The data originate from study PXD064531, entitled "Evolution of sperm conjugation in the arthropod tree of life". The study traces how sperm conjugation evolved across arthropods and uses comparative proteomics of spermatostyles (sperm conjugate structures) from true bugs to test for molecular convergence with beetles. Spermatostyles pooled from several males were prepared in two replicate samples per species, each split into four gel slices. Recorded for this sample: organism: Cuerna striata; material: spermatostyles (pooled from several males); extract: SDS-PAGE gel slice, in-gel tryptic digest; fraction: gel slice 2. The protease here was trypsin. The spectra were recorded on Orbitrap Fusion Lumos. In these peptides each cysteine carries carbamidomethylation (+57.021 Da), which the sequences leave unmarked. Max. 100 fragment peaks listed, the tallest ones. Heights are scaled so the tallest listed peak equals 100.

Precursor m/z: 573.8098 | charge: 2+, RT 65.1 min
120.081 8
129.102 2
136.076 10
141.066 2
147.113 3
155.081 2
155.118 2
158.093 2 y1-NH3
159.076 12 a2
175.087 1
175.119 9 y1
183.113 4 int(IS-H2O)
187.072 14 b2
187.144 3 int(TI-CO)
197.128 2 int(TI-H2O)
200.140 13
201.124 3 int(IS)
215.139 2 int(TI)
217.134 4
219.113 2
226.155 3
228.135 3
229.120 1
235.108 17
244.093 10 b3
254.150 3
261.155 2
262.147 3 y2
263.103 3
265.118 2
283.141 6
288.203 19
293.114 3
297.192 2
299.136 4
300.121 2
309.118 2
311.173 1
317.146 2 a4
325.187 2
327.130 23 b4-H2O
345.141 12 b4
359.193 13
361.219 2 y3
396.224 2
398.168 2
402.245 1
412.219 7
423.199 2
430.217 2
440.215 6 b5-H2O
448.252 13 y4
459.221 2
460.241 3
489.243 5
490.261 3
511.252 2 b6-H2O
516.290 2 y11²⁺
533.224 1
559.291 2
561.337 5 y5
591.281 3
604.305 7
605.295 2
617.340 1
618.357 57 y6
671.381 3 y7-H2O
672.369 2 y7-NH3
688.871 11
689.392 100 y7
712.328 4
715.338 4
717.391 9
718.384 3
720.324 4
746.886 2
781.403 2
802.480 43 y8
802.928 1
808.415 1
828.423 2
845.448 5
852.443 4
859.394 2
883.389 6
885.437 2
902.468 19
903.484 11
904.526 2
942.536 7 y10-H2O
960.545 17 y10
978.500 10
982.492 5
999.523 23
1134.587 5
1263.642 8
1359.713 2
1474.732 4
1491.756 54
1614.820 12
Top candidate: DAGTIAGISVSR (confident)
Mass error: +0.9 ppm
Bonds covered: 11 of 11
Protein: Uncharacterized protein (g.27094, A0A1B6F5Q6)
Protein positions: 159-170
Order taken from the database: none
Probably mixed in: FPGQLNSDLR, 2+, precursor 573.80. Ions: y2 = 288.203; y4 = 490.261; y5 = 604.305; y6 = 717.391; y7 = 845.448; b8 = 859.394; y8 = 902.468; y9 = 999.523